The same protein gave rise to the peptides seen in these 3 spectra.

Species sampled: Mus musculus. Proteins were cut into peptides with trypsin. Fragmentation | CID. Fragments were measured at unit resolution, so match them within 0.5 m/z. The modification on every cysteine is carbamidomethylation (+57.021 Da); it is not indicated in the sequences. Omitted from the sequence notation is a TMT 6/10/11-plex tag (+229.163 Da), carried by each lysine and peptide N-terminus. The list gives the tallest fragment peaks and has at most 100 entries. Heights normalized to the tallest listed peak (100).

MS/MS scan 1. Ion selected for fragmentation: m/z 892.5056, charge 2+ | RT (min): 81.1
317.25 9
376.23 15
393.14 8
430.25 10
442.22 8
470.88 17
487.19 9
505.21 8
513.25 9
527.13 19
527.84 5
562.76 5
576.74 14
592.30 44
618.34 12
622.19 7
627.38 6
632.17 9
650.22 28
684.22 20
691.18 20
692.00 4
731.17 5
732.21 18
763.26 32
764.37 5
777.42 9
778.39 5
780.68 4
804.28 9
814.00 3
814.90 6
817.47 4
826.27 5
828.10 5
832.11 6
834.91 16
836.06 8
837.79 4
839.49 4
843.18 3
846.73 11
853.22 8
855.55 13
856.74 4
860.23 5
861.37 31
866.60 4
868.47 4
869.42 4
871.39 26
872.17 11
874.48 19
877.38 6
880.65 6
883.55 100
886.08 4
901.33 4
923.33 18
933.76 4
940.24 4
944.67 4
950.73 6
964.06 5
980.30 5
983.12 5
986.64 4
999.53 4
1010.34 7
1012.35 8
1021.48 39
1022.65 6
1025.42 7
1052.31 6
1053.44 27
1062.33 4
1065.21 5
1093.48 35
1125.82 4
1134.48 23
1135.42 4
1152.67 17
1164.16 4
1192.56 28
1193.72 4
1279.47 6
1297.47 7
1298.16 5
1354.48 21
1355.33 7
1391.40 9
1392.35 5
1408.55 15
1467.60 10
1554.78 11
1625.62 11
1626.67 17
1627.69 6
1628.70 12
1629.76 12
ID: SLGYLCGLVSEK
Estimated confidence: almost certain
Close rivals: none
What each peak is:
376.23  y1
505.21  y2
592.30  y3
691.18  y4
804.28  y5
861.37  y6
1021.48  y7
1134.48  y8
1297.47  y9
1354.48  y10
1467.60  y11
430.25  b2
487.19  b3
650.22  b4
763.26  b5
923.33  b6
980.30  b7
1093.48  b8
1192.56  b9
1408.55  b11
632.17  b4-H2O
622.19  a4
883.55  precursor-H2O++
692.00  y4 M+1
764.37  b5 M+1
1022.65  y7 M+1
1135.42  y8 M+1
1193.72  b9 M+1
1355.33  y10 M+1

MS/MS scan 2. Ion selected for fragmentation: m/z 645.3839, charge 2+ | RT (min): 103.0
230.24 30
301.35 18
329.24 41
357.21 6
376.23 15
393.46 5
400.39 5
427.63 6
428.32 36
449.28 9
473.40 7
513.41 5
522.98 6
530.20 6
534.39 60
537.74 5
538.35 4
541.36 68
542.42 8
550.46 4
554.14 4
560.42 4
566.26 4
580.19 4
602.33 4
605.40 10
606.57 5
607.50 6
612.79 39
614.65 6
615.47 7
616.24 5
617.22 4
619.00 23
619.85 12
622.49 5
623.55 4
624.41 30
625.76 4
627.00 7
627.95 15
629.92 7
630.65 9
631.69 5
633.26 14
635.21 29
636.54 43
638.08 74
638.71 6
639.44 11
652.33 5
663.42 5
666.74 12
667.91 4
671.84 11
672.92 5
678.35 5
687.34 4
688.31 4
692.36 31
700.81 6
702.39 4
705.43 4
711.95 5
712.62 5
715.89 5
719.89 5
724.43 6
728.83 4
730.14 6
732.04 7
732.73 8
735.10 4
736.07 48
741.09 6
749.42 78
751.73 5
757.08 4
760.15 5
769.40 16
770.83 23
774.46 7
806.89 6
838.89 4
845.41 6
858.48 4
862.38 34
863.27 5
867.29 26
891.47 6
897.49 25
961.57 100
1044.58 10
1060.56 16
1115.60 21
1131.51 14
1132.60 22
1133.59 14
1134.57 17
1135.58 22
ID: VVLPMQFAR
Estimated confidence: almost certain
Close rivals: none
What each peak is:
652.33  y5
749.42  y6
862.38  y7
961.57  y8
329.24  b1
428.32  b2
541.36  b3
769.40  b5
897.49  b6
1044.58  b7
1115.60  b8
376.23  y3-NH3
635.21  y5-NH3
845.41  y7-NH3
301.35  a1
513.41  a3
636.54  precursor-H2O++
542.42  b3 M+1
863.27  y7 M+1

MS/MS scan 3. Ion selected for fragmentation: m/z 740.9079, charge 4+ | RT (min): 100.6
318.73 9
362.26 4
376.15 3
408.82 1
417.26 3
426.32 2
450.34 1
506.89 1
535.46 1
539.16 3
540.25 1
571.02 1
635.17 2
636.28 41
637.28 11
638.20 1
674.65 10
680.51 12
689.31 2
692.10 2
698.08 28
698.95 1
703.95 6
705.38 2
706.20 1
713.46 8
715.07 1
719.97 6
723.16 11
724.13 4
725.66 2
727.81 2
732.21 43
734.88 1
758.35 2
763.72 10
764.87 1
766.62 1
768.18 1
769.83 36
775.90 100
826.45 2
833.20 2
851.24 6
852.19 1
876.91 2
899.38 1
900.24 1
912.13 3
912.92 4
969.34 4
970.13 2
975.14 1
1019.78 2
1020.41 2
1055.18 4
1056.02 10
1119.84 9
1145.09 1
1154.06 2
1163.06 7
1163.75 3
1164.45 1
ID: TVDLLAGLGAERPETANTAQSPYK
Estimated confidence: almost certain
Close rivals: none
What each peak is:
376.15  y1
539.16  y2
636.28  y3
318.73  y3++
723.16  y4
362.26  y4++
851.24  y5
426.32  y5++
719.97  y11++
713.46  b12++
826.45  b14++
969.34  b17++
1056.02  b19++
1119.84  b20++
1163.06  b21++
540.25  y2 M+1
637.28  y3 M+1
724.13  y4 M+1
852.19  y5 M+1

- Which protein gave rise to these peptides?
  Trafficking protein particle complex subunit 10 (Trappc10, Q3TLI0).

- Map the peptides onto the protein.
  SLGYLCGLVSEK (398-409), TVDLLAGLGAERPETANTAQSPYK (419-442), VVLPMQFAR (578-586).

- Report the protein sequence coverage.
  Coverage = 45/1258 residues = 4%.